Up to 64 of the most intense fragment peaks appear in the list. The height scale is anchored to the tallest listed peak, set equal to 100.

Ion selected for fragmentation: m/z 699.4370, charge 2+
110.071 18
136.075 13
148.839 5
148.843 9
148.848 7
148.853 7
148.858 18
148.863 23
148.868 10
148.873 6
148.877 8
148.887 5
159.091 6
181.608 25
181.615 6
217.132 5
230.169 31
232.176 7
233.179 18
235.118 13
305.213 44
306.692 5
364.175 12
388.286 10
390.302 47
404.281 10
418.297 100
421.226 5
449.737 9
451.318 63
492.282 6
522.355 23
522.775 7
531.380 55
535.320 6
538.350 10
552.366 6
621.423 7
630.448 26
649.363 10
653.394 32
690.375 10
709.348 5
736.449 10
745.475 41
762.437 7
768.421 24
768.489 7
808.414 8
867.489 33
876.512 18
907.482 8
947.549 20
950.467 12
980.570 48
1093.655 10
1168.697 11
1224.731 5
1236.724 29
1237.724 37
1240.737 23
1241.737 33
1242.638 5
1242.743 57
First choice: [TMTpro]-ILVDMAK[TMTpro] (99%)
PTMs: a TMTpro tag on the N-terminus and a TMTpro tag on K7 | Theoretical neutral mass: 1396.8609 Da | Mass error: -1.0 ppm | Share of listed intensity explained: 48% | Bond coverage: 6 of 6 | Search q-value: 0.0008 | Protein's organism: Homo sapiens | Neutral mass: 1396.859 Da | Order not fixed by the main ion series: none
Identified fragments:
| m/z | ion |
|---|---|
| 418.297 | b1+ |
| 451.318 | y1+ |
| 531.380 | b2+ |
| 980.570 | y6+ |
| 390.302 | a1+ |
| 305.213 | intact tag |
| 745.475 | b4+ |
| 867.489 | y5+ |
| 653.394 | y3+ |
| 630.448 | b3+ |
| 768.421 | y4+ |
| 522.355 | y2+ |
| 947.549 | b6+ |
| 876.512 | b5+ |

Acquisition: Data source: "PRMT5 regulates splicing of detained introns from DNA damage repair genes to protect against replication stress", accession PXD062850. Organism of origin: Homo sapiens. Sample details: material: Merkel cell carcinoma cells. Protease used: trypsin. The instrument was Orbitrap Eclipse, and the fragmentation method was HCD.